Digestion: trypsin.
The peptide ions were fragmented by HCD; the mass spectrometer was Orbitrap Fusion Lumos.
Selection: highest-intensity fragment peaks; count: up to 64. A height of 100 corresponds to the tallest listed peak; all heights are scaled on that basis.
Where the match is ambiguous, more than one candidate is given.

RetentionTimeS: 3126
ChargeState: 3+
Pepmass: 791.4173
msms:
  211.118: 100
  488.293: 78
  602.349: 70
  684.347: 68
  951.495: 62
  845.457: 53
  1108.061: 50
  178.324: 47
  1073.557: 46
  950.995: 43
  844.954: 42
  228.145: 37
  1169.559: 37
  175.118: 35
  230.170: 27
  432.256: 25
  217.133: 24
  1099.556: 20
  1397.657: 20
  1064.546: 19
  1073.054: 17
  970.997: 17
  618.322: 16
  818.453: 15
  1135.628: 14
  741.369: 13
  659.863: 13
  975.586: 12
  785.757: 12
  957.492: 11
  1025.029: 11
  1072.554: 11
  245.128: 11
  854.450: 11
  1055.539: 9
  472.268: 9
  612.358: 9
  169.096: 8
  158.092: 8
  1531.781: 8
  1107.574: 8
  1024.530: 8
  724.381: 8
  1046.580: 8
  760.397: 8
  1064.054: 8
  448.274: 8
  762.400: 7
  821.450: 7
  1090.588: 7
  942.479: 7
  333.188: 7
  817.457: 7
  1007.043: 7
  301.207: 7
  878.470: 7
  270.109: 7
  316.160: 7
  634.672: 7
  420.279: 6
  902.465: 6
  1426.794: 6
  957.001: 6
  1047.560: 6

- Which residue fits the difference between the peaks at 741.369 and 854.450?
  The gap is 113.081, which matches leucine or isoleucine (L/I), residue mass 113.084.

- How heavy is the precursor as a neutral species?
  It is 2371.230 Da, since (m/z − 1.00728) × 3 gives that value.

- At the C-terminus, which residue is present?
  Arginine, R.

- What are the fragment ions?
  {"175.12": "y_1 +R", "333.19": "y_3 +SA", "432.26": "y_4 +V", "618.32": "y_6 +GE", "975.59": "y_7 +K[TMT6plex]", "488.29": "y_7^2", "602.35": "y_9^2 +ID", "659.86": "y_10^2 +D", "724.38": "y_11^2 +E", "844.95": "y_14^2 +GLA", "902.47": "y_15^2 +D", "951.00": "y_16^2 +P", "1024.53": "y_17^2 +F", "1073.05": "y_18^2 +P", "228.15": "b_2 +AR", "472.27": "b_4 +PF", "684.35": "b_6 +PD", "741.37": "b_7 +G", "854.45": "b_8 +L", "1169.56": "b_11 +AED", "1397.66": "b_13 +ID", "971.00": "b_16^2 +K[TMT6plex]GE", "1064.05": "b_18^2 +VS", "1099.56": "b_19^2 +A", "158.09": "y_1-17", "316.16": "y_3-17", "942.48": "y_16-17^2", "1064.55": "y_18-17^2", "211.12": "b_2-17", "1055.54": "b_18-17^2", "217.13": "int PF-28", "245.13": "int PF", "270.11": "int PDG", "230.17": "intact tag", "845.46": "y_14^2+i", "951.50": "y_16^2+i", "1025.03": "y_17^2+i"}

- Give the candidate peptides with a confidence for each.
  ARPFPDGLAEDIDK[TMT6plex]GEVSAR (prob. 0.99)

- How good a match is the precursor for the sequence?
  The calculated m/z equals 791.4184; accordingly, the error equals -1.4 ppm.

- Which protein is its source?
  Elongation factor 2 (EEF2, P13639), residues 606 to 625.